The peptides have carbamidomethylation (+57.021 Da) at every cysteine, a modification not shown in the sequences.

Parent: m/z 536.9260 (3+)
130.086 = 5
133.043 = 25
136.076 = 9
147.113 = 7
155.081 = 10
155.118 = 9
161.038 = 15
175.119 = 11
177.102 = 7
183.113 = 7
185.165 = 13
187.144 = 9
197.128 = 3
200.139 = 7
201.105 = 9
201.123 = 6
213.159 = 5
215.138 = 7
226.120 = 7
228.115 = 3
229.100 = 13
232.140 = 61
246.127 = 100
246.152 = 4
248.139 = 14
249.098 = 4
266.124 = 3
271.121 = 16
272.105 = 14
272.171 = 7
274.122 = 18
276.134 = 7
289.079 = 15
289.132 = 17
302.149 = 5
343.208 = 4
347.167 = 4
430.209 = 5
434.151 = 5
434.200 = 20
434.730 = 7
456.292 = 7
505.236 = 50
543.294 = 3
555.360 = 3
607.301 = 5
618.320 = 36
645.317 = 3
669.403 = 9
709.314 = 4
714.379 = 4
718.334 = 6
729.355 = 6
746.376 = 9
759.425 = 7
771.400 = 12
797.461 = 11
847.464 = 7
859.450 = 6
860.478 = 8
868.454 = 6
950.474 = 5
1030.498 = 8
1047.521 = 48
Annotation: 175.119 [y1], 232.140 [y2], 347.167 [y3], 434.200 [y4], 505.236 [y5], 618.320 [y6], 746.376 [y7], 950.474 [y9], 1047.521 [y10], 274.122 [b2], 434.151 [b3], 729.355 [y7-17], 1030.498 [y10-17], 709.314 [b13-17(2+)], 133.043 [a1], 246.127 [a2], 155.081 [int. PG], 248.139 [int. FQ-28], 276.134 [int. FQ], 289.132 [int. CK], 302.149 [int. PGF], 430.209 [int. PGFQ], 543.294 [int. PGFQL]
Interpretation: CICKPGFQLASDGR
Probability: 99%
Modifications: only the fixed ones
Formula: C67H109N21O21S2
Calculated monoisotopic mass: 1607.7548 Da
Cleavages seen: 11 of 13
Organism: Mus musculus
Observed mass: 1607.756 Da
Order taken from the database: C1-I2, G6-F7

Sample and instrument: The origin of the sample is Mus musculus. Cleaved with trypsin. These are HCD spectra acquired on Q Exactive.